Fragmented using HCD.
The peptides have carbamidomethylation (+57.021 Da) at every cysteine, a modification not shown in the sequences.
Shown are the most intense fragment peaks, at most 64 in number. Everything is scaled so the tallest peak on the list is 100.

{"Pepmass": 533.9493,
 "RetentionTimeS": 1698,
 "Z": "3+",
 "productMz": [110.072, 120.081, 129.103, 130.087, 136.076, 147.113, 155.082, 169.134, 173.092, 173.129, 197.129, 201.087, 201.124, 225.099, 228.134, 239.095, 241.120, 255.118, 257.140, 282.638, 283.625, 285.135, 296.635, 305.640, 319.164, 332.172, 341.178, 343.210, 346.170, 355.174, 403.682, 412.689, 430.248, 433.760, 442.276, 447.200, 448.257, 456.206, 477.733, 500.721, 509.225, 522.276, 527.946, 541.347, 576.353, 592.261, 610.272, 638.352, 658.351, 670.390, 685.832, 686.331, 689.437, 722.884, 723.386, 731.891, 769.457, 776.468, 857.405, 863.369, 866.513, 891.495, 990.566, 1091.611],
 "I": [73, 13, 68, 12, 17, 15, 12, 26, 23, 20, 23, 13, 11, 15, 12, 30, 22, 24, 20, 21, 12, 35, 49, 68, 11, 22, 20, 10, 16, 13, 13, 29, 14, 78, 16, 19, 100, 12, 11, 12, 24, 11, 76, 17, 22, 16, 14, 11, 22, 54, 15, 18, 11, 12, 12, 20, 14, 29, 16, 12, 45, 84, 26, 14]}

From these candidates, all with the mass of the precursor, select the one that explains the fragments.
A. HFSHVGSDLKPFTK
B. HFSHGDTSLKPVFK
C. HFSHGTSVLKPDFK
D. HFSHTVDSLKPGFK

D, i.e. HFSHTVDSLKPGFK. How many b and y ions match? 7 for A, 9 for B, 8 for C and 18 for D.

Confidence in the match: very high, 99%
Annotation: 110.072 [H immonium] | 120.081 [F immonium] | 129.103 [y1-H2O] | 130.087 [y1-NH3] | 147.113 [y1] | 155.082 [PG internal] | 173.129 [TV-CO internal] | 201.124 [TV internal] | 225.099 [SH internal] | 255.118 [b4++] | 257.140 [a2] | 285.135 [b2] | 296.635 [b5-H2O++] | 305.640 [b5++] | 346.170 [b6-H2O++] | 355.174 [b6++] | 403.682 [b7-H2O++] | 412.689 [b7++] | 430.248 [y4-H2O] | 447.200 [b8-H2O++] | 448.257 [y4] | 456.206 [b8++] | 509.225 [b4] | 527.946 [p-H2O+++] | 576.353 [y5] | 592.261 [b5-H2O] | 610.272 [b5] | 658.351 [y12++] | 689.437 [y6] | 722.884 [y13-H2O++] | 723.386 [y13-H2O++ 13C] | 731.891 [y13++] | 776.468 [y7] | 891.495 [y8] | 990.566 [y9] | 1091.611 [y10]